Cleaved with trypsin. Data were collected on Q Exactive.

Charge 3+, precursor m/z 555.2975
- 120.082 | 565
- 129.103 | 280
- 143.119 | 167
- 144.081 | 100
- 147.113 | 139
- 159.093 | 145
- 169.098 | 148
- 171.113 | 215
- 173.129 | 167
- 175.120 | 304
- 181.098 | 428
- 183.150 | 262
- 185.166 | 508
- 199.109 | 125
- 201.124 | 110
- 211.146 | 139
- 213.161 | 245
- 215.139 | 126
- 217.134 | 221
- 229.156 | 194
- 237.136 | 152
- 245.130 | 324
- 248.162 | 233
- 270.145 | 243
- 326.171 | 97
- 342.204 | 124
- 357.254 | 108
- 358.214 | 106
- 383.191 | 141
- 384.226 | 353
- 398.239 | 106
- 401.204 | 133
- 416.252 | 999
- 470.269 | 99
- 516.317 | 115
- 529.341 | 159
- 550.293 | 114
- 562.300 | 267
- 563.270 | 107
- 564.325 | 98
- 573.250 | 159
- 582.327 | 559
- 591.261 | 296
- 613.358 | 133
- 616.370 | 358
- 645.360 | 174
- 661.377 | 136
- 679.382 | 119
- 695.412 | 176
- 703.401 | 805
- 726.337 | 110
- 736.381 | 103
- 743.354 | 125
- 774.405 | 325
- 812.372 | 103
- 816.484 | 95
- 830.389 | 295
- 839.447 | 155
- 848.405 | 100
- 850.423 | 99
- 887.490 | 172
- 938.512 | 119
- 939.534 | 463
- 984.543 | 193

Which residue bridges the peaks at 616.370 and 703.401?
The peaks are 87.031 apart, matching serine (S) with residue mass 87.032.

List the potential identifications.
TPMGGFLGSLSSLPATK - almost certain

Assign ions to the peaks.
{"imm. F": 120.082, "y1-H2O+": 129.103, "y1+": 147.113, "a2+": 171.113, "b2-H2O+": 181.098, "b2+": 199.109, "y2+": 248.162, "internal-PAT": 270.145, "y4-H2O+": 398.239, "y4+": 416.252, "y5+": 529.341, "a6+": 563.270, "b6-H2O+": 573.250, "b6+": 591.261, "y6+": 616.370, "y7+": 703.401, "b8-H2O+": 743.354, "y8+": 816.484, "b9-H2O+": 830.389, "b9+": 848.405}

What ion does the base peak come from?
You are looking at y4+ at m/z 416.252, which corresponds to the last 4 residues (PATK), charge 1+.